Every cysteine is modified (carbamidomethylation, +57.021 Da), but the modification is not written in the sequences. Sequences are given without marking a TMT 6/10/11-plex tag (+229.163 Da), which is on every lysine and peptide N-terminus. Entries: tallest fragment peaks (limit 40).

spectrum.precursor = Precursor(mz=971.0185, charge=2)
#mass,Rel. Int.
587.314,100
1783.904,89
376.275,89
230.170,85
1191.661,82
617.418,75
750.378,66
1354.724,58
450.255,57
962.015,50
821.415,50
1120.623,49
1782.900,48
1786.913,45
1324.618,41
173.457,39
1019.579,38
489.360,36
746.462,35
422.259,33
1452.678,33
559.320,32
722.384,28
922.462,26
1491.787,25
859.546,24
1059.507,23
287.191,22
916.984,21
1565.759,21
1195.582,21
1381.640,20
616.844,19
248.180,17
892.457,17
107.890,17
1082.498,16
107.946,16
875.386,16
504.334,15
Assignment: GYHYATCLEGALK
P(correct): 0.99
Chemical formula: C82[13C]8H139N19[15N]2O24S
Mass error: -0.4 ppm
Matched intensity: 76%
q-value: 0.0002
Stretches of unproven order: none
Annotation:
  587.314 b3+
  376.275 y1+
  230.170 tag ion
  1191.661 y9+
  617.418 y4+
  750.378 b4+
  1354.724 y10+
  450.255 b2+
  962.015 prec-H2O++
  821.415 b5+
  1120.623 y8+
  1324.618 b9+
  1019.579 y7+
  489.360 y2+
  746.462 y5+
  422.259 a2+
  1452.678 b11+
  559.320 a3+
  722.384 a4+
  922.462 b6+
  1491.787 y11+
  859.546 y6+
  287.191 b1+
  1565.759 b12+
  1195.582 b8+
  1381.640 b10+
  1082.498 b7+

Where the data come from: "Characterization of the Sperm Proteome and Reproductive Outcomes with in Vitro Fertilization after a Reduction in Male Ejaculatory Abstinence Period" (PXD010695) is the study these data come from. The specimen is from Homo sapiens. Conditions of this sample: material: sperm from semen; clinical group: normal. The sample was digested using trypsin. Recorded with HCD fragmentation (instrument: Orbitrap Fusion).